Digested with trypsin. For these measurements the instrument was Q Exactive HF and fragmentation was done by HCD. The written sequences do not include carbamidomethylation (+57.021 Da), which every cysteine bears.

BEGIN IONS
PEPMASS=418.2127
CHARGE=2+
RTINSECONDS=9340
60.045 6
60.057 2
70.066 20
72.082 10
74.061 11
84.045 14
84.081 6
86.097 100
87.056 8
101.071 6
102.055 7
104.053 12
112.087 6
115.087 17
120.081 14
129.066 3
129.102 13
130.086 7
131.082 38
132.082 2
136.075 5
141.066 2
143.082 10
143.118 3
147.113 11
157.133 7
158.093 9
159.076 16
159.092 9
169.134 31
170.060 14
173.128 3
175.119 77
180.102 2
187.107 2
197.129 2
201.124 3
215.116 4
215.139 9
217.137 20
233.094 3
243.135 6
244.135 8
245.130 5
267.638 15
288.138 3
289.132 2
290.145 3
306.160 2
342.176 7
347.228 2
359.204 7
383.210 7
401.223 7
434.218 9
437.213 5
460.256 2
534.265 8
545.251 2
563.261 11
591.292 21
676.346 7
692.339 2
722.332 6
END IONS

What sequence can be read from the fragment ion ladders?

Precursor m/z 418.2127, charge 2+, neutral mass 834.411 Da.

y ladder as read from the C-terminus, with water plus a proton (19.018) as the base:
y1 175.119: +156.101 = R
y3 359.204: +184.085 = possibly P + S
y4 460.256: +101.052 = T
y5 591.292: +131.036 = M
y6 722.332: +131.040 = M
What is left from the last y ion to MH+: 113.09 = L/I

Together the steps give LMMT[gap 184.085]R, with each open stretch written as its mass. Any L could be I.

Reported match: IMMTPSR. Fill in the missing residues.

PS weighs 184.085, for the gap of 184.085.
Calculated mass 834.409 Da; observed 834.411 Da.

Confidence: 85%
Other candidates: SALEQMR isolated at M+1 | 10%
Assignments for the leading candidate:
ion	m/z
L/I immonium	86.10
y1	175.12
y5	591.29
P immonium	70.07
a2	217.14
M immonium	104.05
T immonium	74.06
y1-NH3	158.09
y3-NH3	342.18
y3	359.20
S immonium	60.05
R-NH3 immonium	112.09
y6	722.33
b2	245.13
internal MT	233.09
y4	460.26